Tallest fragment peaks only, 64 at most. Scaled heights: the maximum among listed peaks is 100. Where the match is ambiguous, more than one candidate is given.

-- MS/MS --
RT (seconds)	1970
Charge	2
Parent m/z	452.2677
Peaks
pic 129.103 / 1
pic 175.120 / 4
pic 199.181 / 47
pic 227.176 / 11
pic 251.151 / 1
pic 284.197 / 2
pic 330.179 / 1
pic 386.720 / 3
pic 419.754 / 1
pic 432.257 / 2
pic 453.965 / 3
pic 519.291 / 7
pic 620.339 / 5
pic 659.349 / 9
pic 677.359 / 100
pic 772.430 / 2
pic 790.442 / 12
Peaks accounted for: 175.120 = y1 | 432.257 = y4 | 519.291 = y5 | 620.339 = y6 | 677.359 = y7 | 790.442 = y8 | 227.176 = b2 | 284.197 = b3 | 659.349 = y7-H2O | 330.179 = y7-H2O++ | 772.430 = y8-H2O | 386.720 = y8-H2O++ | 199.181 = a2
Proposed peptide: IIGTSSVAR - confident, 99%
Mods: none
Chemical formula: C38H70N12O13
Calculated mass: 902.5185 Da
Matched intensity: 97%
Cleavages seen: 6 of 8
Organism: Homo sapiens

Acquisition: The sample was sourced from Homo sapiens. Peptides were fragmented with HCD.